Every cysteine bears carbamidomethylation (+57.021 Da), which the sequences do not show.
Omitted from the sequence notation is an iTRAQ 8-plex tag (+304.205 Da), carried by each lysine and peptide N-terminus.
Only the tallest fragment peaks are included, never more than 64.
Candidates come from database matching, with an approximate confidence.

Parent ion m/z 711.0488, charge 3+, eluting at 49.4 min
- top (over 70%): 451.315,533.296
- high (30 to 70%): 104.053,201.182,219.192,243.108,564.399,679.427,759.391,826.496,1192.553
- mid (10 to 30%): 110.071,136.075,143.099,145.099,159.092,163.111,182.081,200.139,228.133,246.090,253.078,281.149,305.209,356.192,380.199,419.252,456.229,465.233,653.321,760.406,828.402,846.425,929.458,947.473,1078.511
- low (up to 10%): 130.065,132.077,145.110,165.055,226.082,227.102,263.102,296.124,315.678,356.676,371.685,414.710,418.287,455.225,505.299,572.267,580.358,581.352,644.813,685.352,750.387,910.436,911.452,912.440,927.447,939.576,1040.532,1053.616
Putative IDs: {"NNPESTMNLFDLK": "very strong"}
Modified residues: only the fixed ones
Matched intensity: 52%
Backbone bonds with an ion: 11 of 12
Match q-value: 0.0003
From protein: Cytochrome P450 2L1 (C7M84_006580, A0A423TEI5)
Protein positions: 275-287
Species: Penaeus vannamei
Fragment assignments:
m/z 104.053: M immonium
m/z 200.139: internal NL-CO
m/z 227.102: internal PE
m/z 228.133: internal NL
m/z 246.090: internal MN
m/z 263.102: internal FD
m/z 305.209: whole tag
m/z 419.252: b1
m/z 451.315: y1
m/z 505.299: a2
m/z 533.296: b2
m/z 564.399: y2
m/z 679.427: y3
m/z 759.391: b4
m/z 826.496: y4
m/z 828.402: b5-H2O
m/z 846.425: b5
m/z 929.458: b6-H2O
m/z 939.576: y5
m/z 947.473: b6
m/z 1053.616: y6
m/z 1078.511: b7
m/z 1192.553: b8

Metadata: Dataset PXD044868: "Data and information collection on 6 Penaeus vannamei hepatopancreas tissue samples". The sample was obtained from Penaeus vannamei. The sample: material: hepatopancreas; treatment: white spot syndrome virus infection; time: 12 h post infection. The enzyme used for digestion was trypsin. Tandem mass spectra were obtained on Q Exactive HF.